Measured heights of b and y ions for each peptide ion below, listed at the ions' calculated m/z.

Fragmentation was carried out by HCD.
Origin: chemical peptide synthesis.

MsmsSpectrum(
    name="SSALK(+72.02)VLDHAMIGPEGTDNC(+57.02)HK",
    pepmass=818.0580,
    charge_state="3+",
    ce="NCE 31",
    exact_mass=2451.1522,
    peaks=[(147.113, 51, "y(1)"), (175.071, 33, "b(2)"), (246.108, 100, "b(3)"), (284.172, 73, "y(2)"), (512.277, 79, "b(9)^2"), (547.796, 20, "b(10)^2"), (557.733, 89, "y(10)^2"), (559.309, 69, "b(5)"), (613.316, 95, "b(11)^2"), (658.377, 21, "b(6)"), (673.272, 26, "y(5)"), (679.795, 5, "y(12)^2"), (698.369, 61, "b(13)^2"), (774.320, 31, "y(6)"), (831.341, 42, "y(7)"), (947.433, 50, "y(17)^2"), (1094.584, 48, "b(10)"), (1104.033, 5, "y(19)^2"), (1114.458, 63, "y(10)"), (1153.531, 20, "b(21)^2"), (1183.067, 8, "y(21)^2"), (1225.625, 79, "b(11)"), (1338.709, 35, "b(12)"), (1395.730, 18, "b(13)")]
)

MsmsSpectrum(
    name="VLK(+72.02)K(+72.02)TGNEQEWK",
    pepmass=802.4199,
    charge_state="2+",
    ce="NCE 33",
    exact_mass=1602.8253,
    peaks=[(147.113, 20, "y(1)"), (213.160, 17, "b(2)"), (333.192, 31, "y(2)"), (413.276, 53, "b(3)"), (462.235, 9, "y(3)"), (590.293, 12, "y(4)"), (596.286, 3, "y(9)^2"), (613.392, 6, "b(4)"), (696.344, 13, "y(10)^2"), (719.336, 10, "y(5)"), (752.886, 5, "y(11)^2"), (833.379, 5, "y(6)"), (890.400, 44, "y(7)"), (991.448, 100, "y(8)"), (1191.564, 75, "y(9)"), (1391.680, 28, "y(10)")]
)

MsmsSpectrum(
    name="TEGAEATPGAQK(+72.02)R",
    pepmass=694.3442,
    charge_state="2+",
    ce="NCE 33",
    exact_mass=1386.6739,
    peaks=[(175.119, 5, "y(1)"), (231.098, 12, "b(2)"), (288.119, 18, "b(3)"), (359.156, 7, "b(4)"), (364.706, 6, "y(6)^2"), (375.235, 2, "y(2)"), (415.230, 1, "y(7)^2"), (488.199, 3, "b(5)"), (503.294, 3, "y(3)"), (559.236, 2, "b(6)"), (574.331, 2, "y(4)"), (631.352, 6, "y(5)"), (660.284, 1, "b(7)"), (728.405, 100, "y(6)"), (757.336, 1, "b(8)"), (829.453, 30, "y(7)"), (900.490, 31, "y(8)"), (1029.532, 21, "y(9)"), (1100.569, 5, "y(10)"), (1157.591, 22, "y(11)"), (1286.634, 1, "y(12)")]
)